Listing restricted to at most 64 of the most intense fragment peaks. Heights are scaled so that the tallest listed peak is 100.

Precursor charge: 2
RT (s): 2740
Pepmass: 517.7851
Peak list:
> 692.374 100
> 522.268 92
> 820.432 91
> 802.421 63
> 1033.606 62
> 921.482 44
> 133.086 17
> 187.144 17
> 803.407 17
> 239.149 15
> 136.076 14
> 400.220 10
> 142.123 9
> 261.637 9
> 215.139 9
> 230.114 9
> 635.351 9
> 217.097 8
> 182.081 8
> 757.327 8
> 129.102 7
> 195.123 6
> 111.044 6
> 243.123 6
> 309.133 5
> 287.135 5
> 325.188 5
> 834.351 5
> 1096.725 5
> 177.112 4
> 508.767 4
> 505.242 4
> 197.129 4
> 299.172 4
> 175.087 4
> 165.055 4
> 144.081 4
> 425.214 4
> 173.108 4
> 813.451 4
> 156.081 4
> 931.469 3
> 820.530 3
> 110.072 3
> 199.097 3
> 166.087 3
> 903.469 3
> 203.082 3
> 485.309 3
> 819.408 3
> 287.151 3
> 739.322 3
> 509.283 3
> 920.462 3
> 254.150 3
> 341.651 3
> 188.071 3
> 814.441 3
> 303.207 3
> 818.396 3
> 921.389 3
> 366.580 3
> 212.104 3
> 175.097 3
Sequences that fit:
1. ITQGIPRSY: 0.99
Modifications: none
Theoretical neutral mass: 1033.5556 Da
Explained intensity: 67%
Cleavages seen: 7 of 8
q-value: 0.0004
Taxon: Homo sapiens
Order taken from the database: R7-S8
Assigned peaks: 182.081 y1, 425.214 y3, 522.268 y4, 261.637 y4++, 635.351 y5, 692.374 y6, 820.432 y7, 921.482 y8, 215.139 b2, 400.220 b4, 505.242 y4-NH3, 802.421 y7-H2O, 803.407 y7-NH3, 903.469 y8-H2O, 197.129 b2-H2O, 325.188 b3-H2O, 187.144 a2, 212.104 internal TQ-H2O, 230.114 internal TQ, 287.135 internal TQG, 299.172 internal QGI, 136.076 Y immonium

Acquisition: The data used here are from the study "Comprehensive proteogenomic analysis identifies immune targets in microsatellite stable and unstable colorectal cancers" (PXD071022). Species sampled: Homo sapiens. Sample details: material: primary tumor tissue (colon); clinical group: colorectal adenocarcinoma; extract: HLA class I peptides (W6/32 immunoprecipitation). No protease was added before measurement. The peptides were measured on Orbitrap Ascend.